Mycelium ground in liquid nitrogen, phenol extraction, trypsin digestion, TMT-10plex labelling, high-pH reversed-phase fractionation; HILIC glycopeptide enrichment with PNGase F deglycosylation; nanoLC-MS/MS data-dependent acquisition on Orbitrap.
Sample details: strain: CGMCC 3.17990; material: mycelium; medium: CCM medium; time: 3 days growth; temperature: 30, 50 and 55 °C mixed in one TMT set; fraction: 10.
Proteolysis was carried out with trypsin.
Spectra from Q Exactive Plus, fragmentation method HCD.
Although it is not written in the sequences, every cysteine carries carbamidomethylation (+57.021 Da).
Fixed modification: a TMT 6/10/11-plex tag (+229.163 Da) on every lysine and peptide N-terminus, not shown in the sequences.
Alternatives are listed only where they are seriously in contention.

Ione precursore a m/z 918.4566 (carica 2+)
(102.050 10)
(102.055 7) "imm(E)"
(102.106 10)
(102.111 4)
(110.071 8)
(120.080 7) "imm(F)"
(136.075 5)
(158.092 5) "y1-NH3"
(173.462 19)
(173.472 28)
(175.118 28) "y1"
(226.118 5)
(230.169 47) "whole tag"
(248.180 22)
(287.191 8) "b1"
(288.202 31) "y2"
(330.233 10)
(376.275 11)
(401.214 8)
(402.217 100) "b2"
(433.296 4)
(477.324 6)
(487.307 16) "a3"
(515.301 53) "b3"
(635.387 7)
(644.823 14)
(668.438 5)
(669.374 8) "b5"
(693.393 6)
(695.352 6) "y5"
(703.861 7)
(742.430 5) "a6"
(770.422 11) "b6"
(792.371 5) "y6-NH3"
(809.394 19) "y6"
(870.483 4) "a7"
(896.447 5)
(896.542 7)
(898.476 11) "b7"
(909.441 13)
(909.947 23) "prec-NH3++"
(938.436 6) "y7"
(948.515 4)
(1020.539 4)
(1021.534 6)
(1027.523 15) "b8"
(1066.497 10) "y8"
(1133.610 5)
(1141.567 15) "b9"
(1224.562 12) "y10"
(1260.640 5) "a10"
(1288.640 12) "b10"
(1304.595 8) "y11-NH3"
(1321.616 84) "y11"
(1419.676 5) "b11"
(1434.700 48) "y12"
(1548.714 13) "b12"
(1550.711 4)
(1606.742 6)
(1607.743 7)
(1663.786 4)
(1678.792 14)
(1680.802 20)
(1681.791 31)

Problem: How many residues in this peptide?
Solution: Length: 14 residues.

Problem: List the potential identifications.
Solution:
#1 GDLPGTQENFMELR, 99%

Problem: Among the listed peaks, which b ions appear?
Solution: b1, b2, b3, b5, b6, b7, b8, b9, b10, b11 and b12.

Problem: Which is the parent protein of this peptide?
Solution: Mitochondrial GTPase 2-like protein (CTHT_0030040, G0S8I8, Chaetomium thermophilum), residues 526 to 539.

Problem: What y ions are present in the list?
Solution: y1, y2, y5, y6, y7, y8, y10, y11 and y12.

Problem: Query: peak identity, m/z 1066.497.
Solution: It is y8 at m/z 1066.497: the last 8 residues (QENFMELR), charge 1+.